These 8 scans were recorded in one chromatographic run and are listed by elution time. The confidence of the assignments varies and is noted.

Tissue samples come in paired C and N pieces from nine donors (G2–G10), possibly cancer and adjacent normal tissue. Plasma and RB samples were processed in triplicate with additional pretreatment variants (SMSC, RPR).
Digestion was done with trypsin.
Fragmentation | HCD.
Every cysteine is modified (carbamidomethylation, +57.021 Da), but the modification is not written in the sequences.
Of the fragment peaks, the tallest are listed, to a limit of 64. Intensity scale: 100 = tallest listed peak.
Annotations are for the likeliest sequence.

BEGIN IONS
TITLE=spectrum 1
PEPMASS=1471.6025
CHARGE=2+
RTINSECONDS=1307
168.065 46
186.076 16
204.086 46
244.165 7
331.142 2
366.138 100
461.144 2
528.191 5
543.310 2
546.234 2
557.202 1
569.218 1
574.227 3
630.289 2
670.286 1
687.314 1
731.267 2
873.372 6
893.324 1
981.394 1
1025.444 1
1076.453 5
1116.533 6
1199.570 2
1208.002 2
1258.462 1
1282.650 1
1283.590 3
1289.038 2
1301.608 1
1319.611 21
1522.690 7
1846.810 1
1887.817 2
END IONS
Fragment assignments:
168.065,HexNAc-2H2O
186.076,HexNAc-H2O
204.086,HexNAc
244.165,y2
331.142,internal-CGI
366.138,HexHexNAc
461.144,b4
528.191,Hex2HexNAc
543.310,y5
546.234,a5
557.202,b5-NH3
574.227,b5
670.286,b6-NH3
687.314,b6
873.372,b8
1116.533,Y0
1319.611,Y1
1522.690,Y2
1846.810,Y4
Leading candidate: N(+1825.66)ECGILADPK - probable

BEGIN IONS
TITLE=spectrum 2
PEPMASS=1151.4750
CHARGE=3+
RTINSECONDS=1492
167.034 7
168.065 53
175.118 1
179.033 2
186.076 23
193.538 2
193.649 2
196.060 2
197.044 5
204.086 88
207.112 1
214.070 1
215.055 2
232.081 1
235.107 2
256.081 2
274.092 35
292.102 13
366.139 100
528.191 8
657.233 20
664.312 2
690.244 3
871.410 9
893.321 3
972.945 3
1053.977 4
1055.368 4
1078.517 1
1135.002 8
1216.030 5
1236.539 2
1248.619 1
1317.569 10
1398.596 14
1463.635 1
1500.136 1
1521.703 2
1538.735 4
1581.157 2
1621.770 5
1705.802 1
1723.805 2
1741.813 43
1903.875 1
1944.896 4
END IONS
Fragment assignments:
168.065,HexNAc-2H2O
175.118,y1
186.076,HexNAc-H2O
204.086,HexNAc
207.112,a2
235.107,b2
274.092,NeuAc-H2O
292.102,NeuAc
366.139,HexHexNAc
528.191,Hex2HexNAc
657.233,HexHexNAcNeuAc
664.312,b6
871.410,Y1++
972.945,Y2++
1053.977,Y3++
1135.002,Y4++
1216.030,Y5++
1538.735,Y0
1741.813,Y1
1944.896,Y2
Leading candidate: AYVCGIQNSVSAN(+1913.68)R - probable

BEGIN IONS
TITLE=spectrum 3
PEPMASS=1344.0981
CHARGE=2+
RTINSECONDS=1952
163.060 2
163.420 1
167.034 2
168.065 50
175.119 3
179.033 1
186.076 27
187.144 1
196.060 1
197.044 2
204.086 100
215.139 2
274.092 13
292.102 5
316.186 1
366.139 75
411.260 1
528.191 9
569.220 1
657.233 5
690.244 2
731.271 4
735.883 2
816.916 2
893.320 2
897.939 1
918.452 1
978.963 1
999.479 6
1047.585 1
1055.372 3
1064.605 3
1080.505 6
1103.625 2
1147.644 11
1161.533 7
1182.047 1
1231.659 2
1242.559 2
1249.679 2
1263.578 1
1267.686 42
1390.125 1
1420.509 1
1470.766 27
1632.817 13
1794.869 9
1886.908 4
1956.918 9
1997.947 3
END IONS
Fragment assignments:
168.065,HexNAc-2H2O
175.119,y1
186.076,HexNAc-H2O
187.144,a2
204.086,HexNAc
215.139,b2
316.186,b3
366.139,HexHexNAc
411.260,b4-H2O
528.191,Hex2HexNAc
735.883,Y2++
816.916,Y3++
897.939,Y4++
978.963,Y5++
1064.605,Y0
1267.686,Y1
1470.766,Y2
1632.817,Y3
1794.869,Y4
1956.918,Y5
Leading candidate: TLTLFNVTR carrying about 1623 Da of N-glycan of unsettled composition - probable

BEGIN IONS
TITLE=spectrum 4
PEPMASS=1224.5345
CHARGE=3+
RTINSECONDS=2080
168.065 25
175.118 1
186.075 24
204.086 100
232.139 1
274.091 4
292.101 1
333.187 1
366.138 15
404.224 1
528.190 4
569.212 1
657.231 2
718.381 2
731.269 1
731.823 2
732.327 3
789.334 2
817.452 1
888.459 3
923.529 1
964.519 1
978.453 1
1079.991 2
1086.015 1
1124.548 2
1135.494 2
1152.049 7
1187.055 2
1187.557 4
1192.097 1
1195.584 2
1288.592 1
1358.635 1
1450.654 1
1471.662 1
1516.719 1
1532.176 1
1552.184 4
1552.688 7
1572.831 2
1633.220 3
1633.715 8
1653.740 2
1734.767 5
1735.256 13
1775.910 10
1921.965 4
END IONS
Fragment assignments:
168.065,HexNAc-2H2O
175.118,y1
186.075,HexNAc-H2O
204.086,HexNAc
232.139,y2
333.187,y3
366.138,HexHexNAc
404.224,y4
528.190,Hex2HexNAc
718.381,y7
817.452,y8
964.519,y9
978.453,y18++
1124.548,y10
1187.055,Y1++
1187.557,Y1++ iso1
1195.584,y11
1288.592,Y2++
1358.635,y12
1450.654,Y4++
1516.719,y14
1653.740,b15
Leading candidate: ITPNNNGTYACFVSNLATGR plus an N-glycan near 1502 Da; its composition is open - probable

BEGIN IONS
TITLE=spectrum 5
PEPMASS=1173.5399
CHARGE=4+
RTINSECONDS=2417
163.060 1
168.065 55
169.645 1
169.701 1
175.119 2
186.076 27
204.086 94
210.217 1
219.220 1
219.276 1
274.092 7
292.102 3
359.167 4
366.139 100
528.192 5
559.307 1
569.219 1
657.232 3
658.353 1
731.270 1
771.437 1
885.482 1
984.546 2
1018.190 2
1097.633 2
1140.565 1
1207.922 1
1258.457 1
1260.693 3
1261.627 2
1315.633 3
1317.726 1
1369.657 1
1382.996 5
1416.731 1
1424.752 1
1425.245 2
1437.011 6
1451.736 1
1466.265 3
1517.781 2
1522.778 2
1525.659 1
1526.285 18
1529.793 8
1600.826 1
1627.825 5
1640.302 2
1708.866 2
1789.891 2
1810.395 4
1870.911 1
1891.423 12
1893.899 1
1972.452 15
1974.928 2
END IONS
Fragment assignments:
168.065,HexNAc-2H2O
175.119,y1
186.076,HexNAc-H2O
204.086,HexNAc
274.092,NeuAc-H2O
292.102,NeuAc
359.167,b3
366.139,HexHexNAc
528.192,Hex2HexNAc
657.232,HexHexNAcNeuAc
658.353,b6
771.437,b7
885.482,b8
984.546,b9
1097.633,b10
1260.693,b11
1317.726,b12
1424.752,Y0++
1425.245,Y0++ iso1
1526.285,Y1++
1529.793,b14
1600.826,b15
1627.825,Y2++
1708.866,Y3++
1789.891,Y4++
1870.911,Y5++
Leading candidate: RSDSVILNVLYGPDAPTISPLNTSYR carrying about 1841 Da of N-glycan of unsettled composition, taking the precursor as the M+2 isotope peak - probable

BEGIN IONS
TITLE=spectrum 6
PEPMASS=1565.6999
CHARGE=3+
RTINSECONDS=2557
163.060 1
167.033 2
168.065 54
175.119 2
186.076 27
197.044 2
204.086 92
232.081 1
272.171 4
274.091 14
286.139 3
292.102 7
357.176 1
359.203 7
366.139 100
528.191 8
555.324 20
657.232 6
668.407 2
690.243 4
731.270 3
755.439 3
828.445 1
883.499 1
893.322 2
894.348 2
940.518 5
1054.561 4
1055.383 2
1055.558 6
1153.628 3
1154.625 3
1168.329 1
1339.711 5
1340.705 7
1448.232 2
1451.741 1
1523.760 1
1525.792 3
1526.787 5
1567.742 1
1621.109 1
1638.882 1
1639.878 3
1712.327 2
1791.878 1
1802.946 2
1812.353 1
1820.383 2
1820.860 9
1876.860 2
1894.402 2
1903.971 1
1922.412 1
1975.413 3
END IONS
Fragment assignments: none made
Leading candidate: unknown

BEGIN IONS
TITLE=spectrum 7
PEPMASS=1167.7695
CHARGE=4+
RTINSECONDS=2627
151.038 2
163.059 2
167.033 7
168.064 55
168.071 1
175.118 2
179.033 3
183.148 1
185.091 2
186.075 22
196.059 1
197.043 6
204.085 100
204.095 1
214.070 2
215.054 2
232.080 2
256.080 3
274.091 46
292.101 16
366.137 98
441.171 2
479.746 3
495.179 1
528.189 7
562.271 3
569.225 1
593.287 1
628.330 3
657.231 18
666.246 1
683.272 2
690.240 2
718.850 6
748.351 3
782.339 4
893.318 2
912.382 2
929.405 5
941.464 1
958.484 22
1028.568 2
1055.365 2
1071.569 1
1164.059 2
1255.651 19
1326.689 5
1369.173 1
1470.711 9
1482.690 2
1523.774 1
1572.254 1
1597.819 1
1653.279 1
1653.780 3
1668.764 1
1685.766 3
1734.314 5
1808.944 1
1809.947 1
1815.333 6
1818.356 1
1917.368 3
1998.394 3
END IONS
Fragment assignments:
168.064,HexNAc-2H2O
175.118,y1
185.091,internal-PS
186.075,HexNAc-H2O
204.085,HexNAc
366.137,HexHexNAc
441.171,internal-PNND
479.746,y8++
528.189,Hex2HexNAc
562.271,y5
569.225,internal-PNNDQ
628.330,y11++
666.246,b6-NH3
683.272,b6
748.351,y6
782.339,b7
912.382,b8-NH3
929.405,b8
941.464,y8-NH3
958.484,y8
1071.569,y9
1255.651,y11
1326.689,y12
1369.173,Y0++
1470.711,Y1++
1482.690,b14
1572.254,Y2++
1653.279,Y3++
1653.780,Y3++ iso1
1734.314,Y4++
1808.944,y17
1809.947,y17 iso1
1815.333,Y5++
Leading candidate: NPNNDQVFPNGTLAPSIPIWGGSWR, glycosylated (about 1931 Da of glycan, composition uncertain) - probable

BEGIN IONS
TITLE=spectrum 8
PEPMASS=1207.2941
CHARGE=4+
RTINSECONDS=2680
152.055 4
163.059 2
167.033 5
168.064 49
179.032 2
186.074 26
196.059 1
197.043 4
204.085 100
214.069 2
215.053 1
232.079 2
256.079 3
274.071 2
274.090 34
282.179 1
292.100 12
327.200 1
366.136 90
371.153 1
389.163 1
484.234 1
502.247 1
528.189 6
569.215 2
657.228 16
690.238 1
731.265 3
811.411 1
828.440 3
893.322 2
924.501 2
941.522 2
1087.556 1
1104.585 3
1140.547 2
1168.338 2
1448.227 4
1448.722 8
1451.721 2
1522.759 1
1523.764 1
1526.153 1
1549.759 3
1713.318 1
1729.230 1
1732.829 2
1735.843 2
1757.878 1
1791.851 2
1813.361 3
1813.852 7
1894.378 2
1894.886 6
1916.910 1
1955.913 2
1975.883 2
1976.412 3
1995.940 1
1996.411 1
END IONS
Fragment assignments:
168.064,HexNAc-2H2O
186.074,HexNAc-H2O
204.085,HexNAc
327.200,internal-LNV
366.136,HexHexNAc
371.153,b4-H2O
389.163,b4
484.234,b5-H2O
502.247,b5
528.189,Hex2HexNAc
811.411,b8-NH3
828.440,b8
924.501,b9-NH3
941.522,b9
1087.556,b10-NH3
1104.585,b10
1448.227,Y1++
1448.722,Y1++ iso1
1523.764,b15-H2O
1549.759,Y2++
Leading candidate: SDSVILNVLYGPDAPTISPLNTSYR plus an N-glycan near 2134 Da; its composition is open - probable